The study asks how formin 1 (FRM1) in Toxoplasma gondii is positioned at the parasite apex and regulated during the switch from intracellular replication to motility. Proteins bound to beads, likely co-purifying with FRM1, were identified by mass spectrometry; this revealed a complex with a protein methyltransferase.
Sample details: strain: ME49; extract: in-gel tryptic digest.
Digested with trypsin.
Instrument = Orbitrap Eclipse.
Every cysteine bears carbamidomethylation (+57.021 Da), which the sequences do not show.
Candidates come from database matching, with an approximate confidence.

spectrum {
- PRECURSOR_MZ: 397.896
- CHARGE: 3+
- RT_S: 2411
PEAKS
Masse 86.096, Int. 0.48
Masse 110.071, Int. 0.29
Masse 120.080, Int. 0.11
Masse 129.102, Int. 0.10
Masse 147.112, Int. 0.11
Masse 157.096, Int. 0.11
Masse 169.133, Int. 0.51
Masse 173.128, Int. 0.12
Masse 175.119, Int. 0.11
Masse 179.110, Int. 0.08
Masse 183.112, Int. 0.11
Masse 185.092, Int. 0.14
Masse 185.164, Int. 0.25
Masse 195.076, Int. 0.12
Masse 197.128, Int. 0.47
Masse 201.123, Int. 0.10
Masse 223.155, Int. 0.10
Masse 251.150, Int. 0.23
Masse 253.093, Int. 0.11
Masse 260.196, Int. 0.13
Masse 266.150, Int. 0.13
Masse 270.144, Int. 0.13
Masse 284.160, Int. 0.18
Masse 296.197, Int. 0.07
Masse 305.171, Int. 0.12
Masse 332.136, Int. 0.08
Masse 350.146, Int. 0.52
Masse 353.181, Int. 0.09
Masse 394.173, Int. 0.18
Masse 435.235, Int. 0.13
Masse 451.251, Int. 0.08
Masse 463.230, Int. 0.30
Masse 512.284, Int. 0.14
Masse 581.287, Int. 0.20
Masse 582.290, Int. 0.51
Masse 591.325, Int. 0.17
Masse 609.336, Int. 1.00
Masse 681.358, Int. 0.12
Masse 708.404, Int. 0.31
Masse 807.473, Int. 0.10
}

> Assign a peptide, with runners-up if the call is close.
LSSPVVPDHLK (very strong)

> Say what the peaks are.
86.096,L/I immonium
110.071,H immonium
129.102,y1-H2O
147.112,y1
173.128,a2
183.112,b2-H2O
201.123,b2
260.196,y2
266.150,internal SPV-H2O
270.144,b3-H2O
284.160,internal SPV
296.197,internal PVV
305.171,y5(2+)
350.146,internal PDH
463.230,internal PDHL
512.284,y4
591.325,y5-H2O
609.336,y5
708.404,y6
807.473,y7

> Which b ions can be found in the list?
b2.